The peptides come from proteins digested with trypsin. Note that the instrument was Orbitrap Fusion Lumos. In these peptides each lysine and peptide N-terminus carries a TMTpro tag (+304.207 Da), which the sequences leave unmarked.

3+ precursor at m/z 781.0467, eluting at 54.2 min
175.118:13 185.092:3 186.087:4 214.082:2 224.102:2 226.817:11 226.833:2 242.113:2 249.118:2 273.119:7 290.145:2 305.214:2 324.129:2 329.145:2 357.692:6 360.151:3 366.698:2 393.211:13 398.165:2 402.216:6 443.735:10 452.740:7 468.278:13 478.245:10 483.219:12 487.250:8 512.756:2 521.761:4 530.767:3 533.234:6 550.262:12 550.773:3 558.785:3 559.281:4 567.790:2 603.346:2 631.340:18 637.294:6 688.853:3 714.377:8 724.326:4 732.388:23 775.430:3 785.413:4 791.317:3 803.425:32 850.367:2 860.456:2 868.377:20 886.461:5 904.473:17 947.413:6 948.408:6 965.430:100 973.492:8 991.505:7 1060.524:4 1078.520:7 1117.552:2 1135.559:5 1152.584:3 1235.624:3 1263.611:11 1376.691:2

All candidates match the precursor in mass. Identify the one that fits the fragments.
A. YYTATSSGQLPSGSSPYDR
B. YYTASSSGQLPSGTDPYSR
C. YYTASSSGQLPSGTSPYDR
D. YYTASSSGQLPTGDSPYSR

YYTATSSGQLPSGSSPYDR, listed as A. Matched b and y ions per candidate: 17 for A, 6 for B, 8 for C and 6 for D.

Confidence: confident
Fragment annotation:
y9 965.430
b4 803.425
b3 732.388
y8 868.377
b2 631.340
b5 904.473
b1 468.278
y1 175.118
y4 550.262
y9++ 483.219
b9 1263.611
b3-H2O 714.377
b6-H2O 973.492
y2-NH3 273.119
b6 991.505
y9-NH3 948.408
y4-NH3 533.234
y9-H2O 947.413
y5 637.294
b8 1135.559
b5-H2O 886.461
int(GQ) 186.087
b4-H2O 785.413
b7-H2O 1060.524
y6 724.326
a4 775.430
int(PS) 185.092
a9 1235.624
int(SSGQ) 360.151
b8-H2O 1117.552
a2 603.346
int(PSGS) 329.145
b10 1376.691
int(PSG-H2O) 224.102
whole tag 305.214
int(PSG) 242.113
y2 290.145
y8-H2O 850.367